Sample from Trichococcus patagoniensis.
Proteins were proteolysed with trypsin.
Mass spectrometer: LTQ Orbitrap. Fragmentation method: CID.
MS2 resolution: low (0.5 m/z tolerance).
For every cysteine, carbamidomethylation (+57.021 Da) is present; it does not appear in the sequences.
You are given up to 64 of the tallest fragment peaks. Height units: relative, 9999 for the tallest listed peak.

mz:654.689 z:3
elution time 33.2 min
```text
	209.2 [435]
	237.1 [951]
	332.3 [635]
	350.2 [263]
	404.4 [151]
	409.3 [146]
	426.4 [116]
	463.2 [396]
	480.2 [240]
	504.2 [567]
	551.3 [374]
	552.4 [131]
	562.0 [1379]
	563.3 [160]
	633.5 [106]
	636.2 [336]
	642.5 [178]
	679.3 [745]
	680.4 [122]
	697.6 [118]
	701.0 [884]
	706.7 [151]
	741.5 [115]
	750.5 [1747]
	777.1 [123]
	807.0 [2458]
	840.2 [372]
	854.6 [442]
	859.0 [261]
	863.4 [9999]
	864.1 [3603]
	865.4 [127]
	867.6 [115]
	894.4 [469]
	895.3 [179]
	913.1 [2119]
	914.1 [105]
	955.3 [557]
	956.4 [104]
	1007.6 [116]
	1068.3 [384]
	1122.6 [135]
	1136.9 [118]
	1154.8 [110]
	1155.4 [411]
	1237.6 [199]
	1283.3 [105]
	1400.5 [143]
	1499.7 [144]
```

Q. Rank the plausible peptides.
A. HVLIVYDDLSKQAAAYR [confident, 99%]

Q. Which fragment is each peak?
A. 209.2 (a(2)), 237.1 (b(2)), 332.3 (b(3)-H2O), 350.2 (b(3)), 480.2 (y(4)), 504.2 (y(9)^2), 551.3 (y(5)), 552.4 (y(5)+i), 562.0 (y(10)^2 or b(5)), 679.3 (y(6)), 680.4 (y(6)+i), 701.0 (y(12)^2), 750.5 (y(13)^2), 807.0 (y(14)^2), 840.2 (b(7)), 854.6 (y(15)-H2O^2), 863.4 (y(15)^2), 913.1 (y(16)^2), 955.3 (b(8)), 956.4 (b(8)+i), 1068.3 (b(9)), 1155.4 (b(10)), 1499.7 (y(13))

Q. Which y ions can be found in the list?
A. y4, y5, y6, y9, y12, y13, y14, y15 and y16.

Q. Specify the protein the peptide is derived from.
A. ATP synthase subunit alpha (atpA, A0A2T5IN56), residues 255 to 271.

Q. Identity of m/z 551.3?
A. The peak at m/z 551.3 is assigned to y(5), which represents the last 5 residues (AAAYR), charge 1+.